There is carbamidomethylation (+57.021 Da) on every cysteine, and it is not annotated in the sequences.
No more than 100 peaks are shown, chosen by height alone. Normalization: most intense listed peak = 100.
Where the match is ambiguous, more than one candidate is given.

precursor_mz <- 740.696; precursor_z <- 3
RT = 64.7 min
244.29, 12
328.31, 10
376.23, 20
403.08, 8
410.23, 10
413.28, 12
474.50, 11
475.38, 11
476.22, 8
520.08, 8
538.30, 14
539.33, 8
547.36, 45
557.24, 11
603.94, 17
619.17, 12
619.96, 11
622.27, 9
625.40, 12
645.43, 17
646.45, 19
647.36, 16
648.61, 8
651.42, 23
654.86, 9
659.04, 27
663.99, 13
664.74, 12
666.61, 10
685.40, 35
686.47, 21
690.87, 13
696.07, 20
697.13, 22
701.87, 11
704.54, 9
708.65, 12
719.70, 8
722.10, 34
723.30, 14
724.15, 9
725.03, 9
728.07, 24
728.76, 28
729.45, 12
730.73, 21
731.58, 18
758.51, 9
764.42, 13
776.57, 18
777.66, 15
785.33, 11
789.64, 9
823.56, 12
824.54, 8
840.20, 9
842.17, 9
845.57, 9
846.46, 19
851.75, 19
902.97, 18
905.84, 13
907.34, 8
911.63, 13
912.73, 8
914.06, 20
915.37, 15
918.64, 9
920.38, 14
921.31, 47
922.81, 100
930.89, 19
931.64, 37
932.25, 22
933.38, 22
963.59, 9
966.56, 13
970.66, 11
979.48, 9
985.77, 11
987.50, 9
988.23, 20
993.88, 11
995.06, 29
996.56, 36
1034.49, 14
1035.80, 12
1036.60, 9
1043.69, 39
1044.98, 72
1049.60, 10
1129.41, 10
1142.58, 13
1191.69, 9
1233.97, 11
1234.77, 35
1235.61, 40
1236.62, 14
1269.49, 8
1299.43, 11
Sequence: DEAEKTPVGGCFLAQLQSGGR
Chance of being right: 60%
Also possible: anything else 40%
Observed mass: 2219.066 Da
Peak labels:
m/z 922.81: b17++
m/z 995.06: b19++
m/z 376.23: y4
m/z 646.45: b12++

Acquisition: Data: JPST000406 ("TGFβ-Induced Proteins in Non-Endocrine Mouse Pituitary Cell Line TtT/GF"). Sample origin: Mus musculus. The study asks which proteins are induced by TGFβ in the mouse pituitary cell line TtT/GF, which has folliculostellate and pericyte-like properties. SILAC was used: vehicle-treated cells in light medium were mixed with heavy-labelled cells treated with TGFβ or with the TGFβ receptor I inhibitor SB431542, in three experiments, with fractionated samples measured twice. Sample conditions: strain: TtT/GF; material: cultured cells; silac mix: vehicle (light) and TGFβ (heavy); fraction: fraction 4. For digestion, trypsin was used. Data acquired on LTQ Orbitrap. Fragment m/z values are accurate only to about 0.5.